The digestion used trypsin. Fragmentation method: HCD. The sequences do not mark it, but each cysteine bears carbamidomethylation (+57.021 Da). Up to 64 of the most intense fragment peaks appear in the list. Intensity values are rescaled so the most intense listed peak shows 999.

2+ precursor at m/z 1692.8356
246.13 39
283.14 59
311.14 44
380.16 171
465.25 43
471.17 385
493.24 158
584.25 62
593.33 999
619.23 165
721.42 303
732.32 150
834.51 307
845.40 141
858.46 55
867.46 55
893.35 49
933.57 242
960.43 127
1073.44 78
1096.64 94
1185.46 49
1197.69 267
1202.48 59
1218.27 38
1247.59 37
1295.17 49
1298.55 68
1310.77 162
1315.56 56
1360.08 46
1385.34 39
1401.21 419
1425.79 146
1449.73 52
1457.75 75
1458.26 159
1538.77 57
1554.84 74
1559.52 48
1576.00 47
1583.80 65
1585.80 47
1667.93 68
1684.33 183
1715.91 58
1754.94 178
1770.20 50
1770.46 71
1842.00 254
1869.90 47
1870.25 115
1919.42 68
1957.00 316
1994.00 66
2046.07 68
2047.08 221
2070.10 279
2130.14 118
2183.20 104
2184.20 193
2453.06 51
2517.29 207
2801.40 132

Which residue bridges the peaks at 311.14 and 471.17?
The residue matching the gap of 160.03 is cysteine (C) with carbamidomethylation, residue mass 160.03.

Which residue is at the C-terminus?
Lysine, K.

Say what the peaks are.
593.33 [y5], 721.42 [y6], 834.51 [y7], 933.57 [y8], 1096.64 [y9], 1197.69 [y10], 1310.77 [y11], 1425.79 [y12], 1554.84 [y13], 1667.93 [y14], 1754.94 [y15], 1842.00 [y16], 1957.00 [y17], 2070.10 [y18], 2183.20 [y19], 1295.17 [y22++], 2801.40 [y24], 1401.21 [y24++], 1457.75 [y25++], 311.14 [b2], 471.17 [b3], 584.25 [b4], 1073.44 [b8], 1202.48 [b9], 1315.56 [b10], 893.35 [b7-NH3], 1185.46 [b9-NH3], 1298.55 [b10-NH3], 283.14 [a2], 1684.33 [precursor-NH3++], 619.23 [internal PDNYE], 732.32 [internal PDNYEI], 1458.26 [y25++ 13C], 2184.20 [y19 13C]

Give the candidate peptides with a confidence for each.
FYCLPDNYEIIDSSLEDITYVLKPTFTK
Estimated confidence: 0.99

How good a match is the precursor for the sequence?
Expected m/z 1692.8334; deviation +1.3 ppm.

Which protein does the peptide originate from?
Ubiquitin carboxyl-terminal hydrolase 39 (USP39, Q53GS9), residues 172 to 199.